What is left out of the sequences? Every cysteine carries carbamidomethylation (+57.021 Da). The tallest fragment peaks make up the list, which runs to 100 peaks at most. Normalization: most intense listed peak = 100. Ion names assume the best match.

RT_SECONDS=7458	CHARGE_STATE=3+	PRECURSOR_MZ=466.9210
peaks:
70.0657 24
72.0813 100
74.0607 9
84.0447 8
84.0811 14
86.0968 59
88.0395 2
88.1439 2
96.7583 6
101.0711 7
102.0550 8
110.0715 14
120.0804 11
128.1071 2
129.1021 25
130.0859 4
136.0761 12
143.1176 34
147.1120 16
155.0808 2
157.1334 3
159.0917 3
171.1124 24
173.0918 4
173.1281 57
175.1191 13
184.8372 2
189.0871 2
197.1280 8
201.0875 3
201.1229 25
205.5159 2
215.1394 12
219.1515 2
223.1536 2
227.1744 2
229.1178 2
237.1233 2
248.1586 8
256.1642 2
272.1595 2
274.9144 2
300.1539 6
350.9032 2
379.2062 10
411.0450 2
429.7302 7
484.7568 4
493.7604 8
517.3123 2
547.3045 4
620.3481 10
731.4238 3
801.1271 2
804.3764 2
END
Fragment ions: immonium V at 72.0813, immonium T at 74.0607, immonium E-18 at 84.0447, immonium L/I at 86.0968, immonium Q at 101.0711, immonium E at 102.0550, immonium H at 110.0715, immonium F at 120.0804, a2 at 143.1176, int(AT-18) at 155.0808, b2 at 171.1124, int(AT) at 173.0918, y1 at 175.1191, int(AE) at 201.0875, a3 at 272.1595, b3 at 300.1539, y6^2+ at 379.2062, y7^2+ at 429.7302, y9-18^2+ at 484.7568, y9^2+ at 493.7604, y5 at 620.3481
Hits:
1. VAEIGATHGQLFR - near certain
Chemical formula: C62H99N19O18
Theoretical neutral mass: 1397.7415 Da
Precursor mass error: -0.3 ppm
Intensity explained: 57%
Bonds covered: 7 of 12
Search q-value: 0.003
Measured neutral mass: 1397.741 Da
Stretches of unproven order: V1-A2, G5-A6, G9-F12

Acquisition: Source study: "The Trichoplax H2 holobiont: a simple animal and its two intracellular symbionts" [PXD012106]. The sample comes from Trichoplax sp. H2. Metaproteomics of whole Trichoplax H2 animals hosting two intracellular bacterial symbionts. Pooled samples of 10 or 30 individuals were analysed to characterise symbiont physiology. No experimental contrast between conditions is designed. Sample conditions: material: whole animals. Peptides were produced with trypsin as the protease. Spectra were acquired by HCD fragmentation; the instrument was Q Exactive.